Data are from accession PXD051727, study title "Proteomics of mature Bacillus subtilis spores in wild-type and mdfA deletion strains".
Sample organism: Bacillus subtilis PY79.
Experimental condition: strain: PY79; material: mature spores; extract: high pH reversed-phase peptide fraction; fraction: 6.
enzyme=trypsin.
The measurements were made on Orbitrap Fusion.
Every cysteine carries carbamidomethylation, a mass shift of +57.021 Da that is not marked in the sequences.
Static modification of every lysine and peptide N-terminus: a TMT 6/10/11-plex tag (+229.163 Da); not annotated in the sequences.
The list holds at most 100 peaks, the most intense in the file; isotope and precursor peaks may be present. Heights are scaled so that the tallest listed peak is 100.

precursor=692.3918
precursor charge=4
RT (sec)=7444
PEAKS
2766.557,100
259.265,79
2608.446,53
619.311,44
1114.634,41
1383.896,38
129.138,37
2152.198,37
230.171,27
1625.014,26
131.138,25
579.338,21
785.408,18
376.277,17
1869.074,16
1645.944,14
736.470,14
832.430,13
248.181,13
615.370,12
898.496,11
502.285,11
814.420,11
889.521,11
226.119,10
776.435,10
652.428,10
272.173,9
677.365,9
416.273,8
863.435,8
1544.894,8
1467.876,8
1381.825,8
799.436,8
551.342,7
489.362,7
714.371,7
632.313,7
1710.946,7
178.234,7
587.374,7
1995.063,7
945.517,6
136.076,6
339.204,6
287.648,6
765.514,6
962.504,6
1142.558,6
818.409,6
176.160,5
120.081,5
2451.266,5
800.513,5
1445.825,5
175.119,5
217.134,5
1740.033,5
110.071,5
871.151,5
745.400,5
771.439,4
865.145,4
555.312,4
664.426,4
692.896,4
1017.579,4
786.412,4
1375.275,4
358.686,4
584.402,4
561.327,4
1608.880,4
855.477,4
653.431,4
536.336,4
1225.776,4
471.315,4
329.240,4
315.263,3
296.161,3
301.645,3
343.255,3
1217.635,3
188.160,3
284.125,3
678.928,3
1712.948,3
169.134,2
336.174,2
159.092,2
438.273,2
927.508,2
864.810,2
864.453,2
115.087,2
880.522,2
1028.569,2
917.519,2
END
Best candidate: TGNLPADEDFKAAIEGFKR 90%
Calculated monoisotopic mass: 2765.5321 Da
Precursor mass error: +2.2 ppm
Explained intensity: 32%
Organism: Bacillus subtilis
Measured neutral mass: 2765.538 Da
Marked peaks: 120.081 [imm(F)], 129.138 [tag reporter], 131.138 [tag reporter], 175.119 [y1], 230.171 [tag ion], 502.285 [b3], 587.374 [a4], 615.370 [b4], 736.470 [y4], 898.496 [b7], 1142.558 [b9], 1625.014 [y10], 1740.033 [y11], 1869.074 [y12], 2152.198 [y15], 2766.557 [precursor]